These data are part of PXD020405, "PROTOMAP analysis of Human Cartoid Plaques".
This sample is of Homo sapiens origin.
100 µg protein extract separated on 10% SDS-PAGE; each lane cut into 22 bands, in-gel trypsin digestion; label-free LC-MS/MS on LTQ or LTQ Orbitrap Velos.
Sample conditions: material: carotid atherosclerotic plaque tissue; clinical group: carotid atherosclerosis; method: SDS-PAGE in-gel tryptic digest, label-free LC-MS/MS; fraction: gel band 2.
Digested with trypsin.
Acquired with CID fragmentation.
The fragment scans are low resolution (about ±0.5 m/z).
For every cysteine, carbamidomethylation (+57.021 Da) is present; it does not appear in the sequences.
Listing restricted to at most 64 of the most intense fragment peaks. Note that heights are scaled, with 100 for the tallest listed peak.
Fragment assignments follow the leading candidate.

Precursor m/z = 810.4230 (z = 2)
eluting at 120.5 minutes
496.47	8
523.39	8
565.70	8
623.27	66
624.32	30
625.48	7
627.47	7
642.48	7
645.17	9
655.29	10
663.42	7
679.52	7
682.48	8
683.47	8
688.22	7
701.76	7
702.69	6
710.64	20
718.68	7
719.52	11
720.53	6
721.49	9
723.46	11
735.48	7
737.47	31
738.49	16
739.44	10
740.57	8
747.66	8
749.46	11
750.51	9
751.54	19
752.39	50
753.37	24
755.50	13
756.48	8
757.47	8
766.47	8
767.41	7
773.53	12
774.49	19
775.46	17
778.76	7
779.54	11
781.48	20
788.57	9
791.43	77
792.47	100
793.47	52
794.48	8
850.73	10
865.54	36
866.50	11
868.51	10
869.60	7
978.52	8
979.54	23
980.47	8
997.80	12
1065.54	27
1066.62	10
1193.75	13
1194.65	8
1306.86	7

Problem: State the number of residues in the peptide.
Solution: Its length is 14 residues.

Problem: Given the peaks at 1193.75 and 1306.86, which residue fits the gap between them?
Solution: Between the peaks lies a gap of 113.11, matching leucine or isoleucine (L/I), for which the residue mass is 113.08.

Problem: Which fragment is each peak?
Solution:
623.27 y5
752.39 y6
865.54 y7
978.52 y8
1065.54 y9
1193.75 y10
1306.86 y11
710.64 y12^2+
642.48 b6
755.50 b7
868.51 b8
997.80 b9
735.48 y6-NH3
737.47 b7-H2O
850.73 b8-H2O
979.54 b9-H2O
624.32 y5 iso1
753.37 y6 iso1
756.48 b7 iso1
866.50 y7 iso1
869.60 b8 iso1
980.47 b9-H2O iso1
1066.62 y9 iso1
1194.65 y10 iso1

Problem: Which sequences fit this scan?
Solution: SILLQSLIEGM[Oxidation]EDR
How sure: almost certain, 99%
Lower-ranked matches: n/a

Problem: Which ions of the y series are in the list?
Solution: y5, y6, y7, y8, y9, y10, y11 and y12.

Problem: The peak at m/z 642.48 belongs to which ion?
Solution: The peak at m/z 642.48 is assigned to b6, which represents the first 6 residues (SILLQS), charge 1+.

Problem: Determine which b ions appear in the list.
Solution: b6, b7, b8 and b9.

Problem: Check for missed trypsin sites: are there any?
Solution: Zero.